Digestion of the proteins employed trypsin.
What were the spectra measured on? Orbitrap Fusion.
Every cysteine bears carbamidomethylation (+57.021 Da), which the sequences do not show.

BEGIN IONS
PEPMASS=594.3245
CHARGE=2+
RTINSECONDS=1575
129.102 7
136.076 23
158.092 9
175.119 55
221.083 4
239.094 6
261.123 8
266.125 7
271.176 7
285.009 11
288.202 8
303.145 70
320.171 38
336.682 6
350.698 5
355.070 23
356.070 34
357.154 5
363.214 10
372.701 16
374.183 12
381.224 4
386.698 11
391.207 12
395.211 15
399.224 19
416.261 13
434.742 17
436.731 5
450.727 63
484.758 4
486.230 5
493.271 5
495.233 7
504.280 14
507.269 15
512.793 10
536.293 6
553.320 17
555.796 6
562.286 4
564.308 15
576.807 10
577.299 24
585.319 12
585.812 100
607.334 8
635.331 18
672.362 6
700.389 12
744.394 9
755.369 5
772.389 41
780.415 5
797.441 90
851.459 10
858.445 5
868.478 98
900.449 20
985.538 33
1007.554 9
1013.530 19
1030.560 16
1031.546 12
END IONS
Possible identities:
- YRAPFHQLR - very high
Modified residues: none; Elemental formula: C55H82N18O12; Explained intensity: 78%; Bonds covered: 8 of 8; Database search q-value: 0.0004; Precursor neutral mass: 1186.634 Da
Marked peaks: 175.12 (y1+) | 288.20 (y2+) | 416.26 (y3+) | 553.32 (y4+) | 700.39 (y5+) | 350.70 (y5++) | 797.44 (y6+) | 399.22 (y6++) | 868.48 (y7+) | 434.74 (y7++) | 512.79 (y8++) | 320.17 (b2+) | 391.21 (b3+) | 635.33 (b5+) | 772.39 (b6+) | 386.70 (b6++) | 900.45 (b7+) | 450.73 (b7++) | 1013.53 (b8+) | 507.27 (b8++) | 158.09 (y1-NH3+) | 271.18 (y2-NH3+) | 536.29 (y4-NH3+) | 780.42 (y6-NH3+) | 851.46 (y7-NH3+) | 1007.55 (y8-NH3+) | 504.28 (y8-NH3++) | 303.15 (b2-NH3+) | 374.18 (b3-NH3+) | 755.37 (b6-NH3+) | 363.21 (a3+) | 607.33 (a5+) | 744.39 (a6+) | 985.54 (a8+) | 585.32 (prec-H2O++) | 585.81 (prec-NH3++) | 266.13 (internal-HQ) | 136.08 (Imm-Y)